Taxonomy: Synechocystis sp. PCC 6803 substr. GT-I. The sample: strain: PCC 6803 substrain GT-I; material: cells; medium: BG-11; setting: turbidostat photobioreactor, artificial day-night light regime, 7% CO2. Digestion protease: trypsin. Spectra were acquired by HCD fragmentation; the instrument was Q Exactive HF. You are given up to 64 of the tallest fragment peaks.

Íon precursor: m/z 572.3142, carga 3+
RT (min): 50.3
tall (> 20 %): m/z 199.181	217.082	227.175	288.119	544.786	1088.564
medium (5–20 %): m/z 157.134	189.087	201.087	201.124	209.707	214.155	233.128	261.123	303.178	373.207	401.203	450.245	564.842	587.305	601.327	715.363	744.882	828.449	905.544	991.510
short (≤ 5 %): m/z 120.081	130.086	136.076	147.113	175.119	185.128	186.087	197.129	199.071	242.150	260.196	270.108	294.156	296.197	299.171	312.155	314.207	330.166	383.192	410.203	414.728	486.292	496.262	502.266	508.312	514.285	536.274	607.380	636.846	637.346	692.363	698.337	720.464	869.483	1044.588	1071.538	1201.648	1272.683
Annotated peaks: y1 +R = 175.119; y3 +AG = 303.178; y4 +F = 450.245; y5 +H = 587.305; y5(2+) = 294.156; y6 +Q = 715.363; y7 +I = 828.449; y7(2+) = 414.728; y8 +Y = 991.510; y8(2+) = 496.262; y9 +P = 1088.564; y9(2+) = 544.786; y10 +L = 1201.648; y10(2+) = 601.327; y11 +A = 1272.683; y11(2+) = 636.846; y13(2+) +SE = 744.882; b2 +IL = 227.175; b3 +S = 314.207; b5 +EA = 514.285; y6-NH3 = 698.337; y9-NH3 = 1071.538; y9-NH3(2+) = 536.274; y12-H2O(2+) = 692.363; b3-H2O = 296.197; b8-H2O = 869.483; a2 = 199.181; a5 = 486.292; internal AL-CO = 157.134; internal AL = 185.128; internal SE-CO = 189.087; internal SE-H2O = 199.071; internal EA = 201.087; internal LS = 201.124; internal IQ-CO = 214.155; internal SE = 217.082; internal PY-CO = 233.128; internal IQ = 242.150; internal PY = 261.123; internal SEA-H2O = 270.108; internal SEA = 288.119; internal LSE-H2O = 312.155; internal LSE = 330.166; internal LSEA = 401.203; internal PYIQ = 502.266; imm. F = 120.081; imm. Y = 136.076; y11(2+) isotope = 637.346
Top hit: ILSEALPYIQHFAGR (confident)
Mods: none | Elemental formula: C80H123N21O21 | Mass error: +0.3 ppm | Matched intensity: 89% | Backbone bonds with an ion: 12 of 14 | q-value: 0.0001 | From protein: Acetylglutamate kinase (argB, P73326) | Residues: 18-32 | Observed mass: 1713.921 Da | Order not shown by the fragments: A13-G14